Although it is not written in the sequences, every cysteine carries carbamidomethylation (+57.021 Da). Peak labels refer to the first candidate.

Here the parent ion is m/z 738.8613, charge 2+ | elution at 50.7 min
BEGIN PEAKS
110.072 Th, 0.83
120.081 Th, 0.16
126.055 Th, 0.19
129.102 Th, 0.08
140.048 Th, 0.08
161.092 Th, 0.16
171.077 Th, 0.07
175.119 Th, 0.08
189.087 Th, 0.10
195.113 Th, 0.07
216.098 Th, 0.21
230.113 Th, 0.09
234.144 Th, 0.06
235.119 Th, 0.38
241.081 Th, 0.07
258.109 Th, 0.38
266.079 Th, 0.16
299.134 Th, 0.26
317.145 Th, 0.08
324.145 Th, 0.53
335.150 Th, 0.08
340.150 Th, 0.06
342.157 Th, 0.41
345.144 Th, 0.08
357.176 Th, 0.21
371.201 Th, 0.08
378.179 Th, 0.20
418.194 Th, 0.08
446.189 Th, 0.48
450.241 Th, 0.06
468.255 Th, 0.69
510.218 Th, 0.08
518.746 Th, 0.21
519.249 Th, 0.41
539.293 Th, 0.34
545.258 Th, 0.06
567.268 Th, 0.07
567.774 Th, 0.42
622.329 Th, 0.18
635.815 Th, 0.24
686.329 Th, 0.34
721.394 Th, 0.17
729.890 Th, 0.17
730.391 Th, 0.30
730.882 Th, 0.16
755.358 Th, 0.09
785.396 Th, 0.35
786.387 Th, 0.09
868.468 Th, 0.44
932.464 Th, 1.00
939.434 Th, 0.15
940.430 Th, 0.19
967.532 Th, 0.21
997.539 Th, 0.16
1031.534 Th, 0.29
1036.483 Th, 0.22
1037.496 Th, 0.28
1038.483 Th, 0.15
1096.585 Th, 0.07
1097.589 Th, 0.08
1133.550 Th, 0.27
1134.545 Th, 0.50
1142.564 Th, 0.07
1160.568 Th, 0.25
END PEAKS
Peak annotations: imm H (110.072), imm F (120.081), y1-H2O (129.102), a2 (161.092), b2-H2O (171.077), b2 (189.087), int SQ (216.098), int QE-CO (230.113), y2 (234.144), int PH (235.119), int QE (258.109), b3-H2O (299.134), b3 (317.145), int QEV (357.176), y3 (371.201), a4 (418.194), b4 (446.189), y4-H2O (450.241), y4 (468.255), y5 (539.293), b5 (545.258), y6-CH4SO (622.329), y11-H2O++ (635.815), y6 (686.329), y7-CH4SO (721.394), y7 (785.396), y8-CH4SO (868.468), y8 (932.464), y9-CH4SO (967.532), y9 (1031.534), y10-H2O (1142.564), y10 (1160.568)
Top hit: TSQEVFVM[Oxidation]APHSK [99%]
Mods: oxidation on M8
Chemical formula: C64H101N17O21S
Monoisotopic mass: 1475.7079 Da
Error: +0.1 ppm
Intensity explained: 58%
Bond coverage: 10 of 12
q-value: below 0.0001
From protein: Vitellogenin (NEMVEDRAFT_v1g205229, A7S177)
Protein positions: 1014-1026
Protein's organism: Nematostella vectensis
Observed mass: 1475.708 Da
Order taken from the database: T1-S2, S12-K13

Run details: Biological source: Nematostella vectensis. The protease here was trypsin. Measured on Q Exactive (HCD).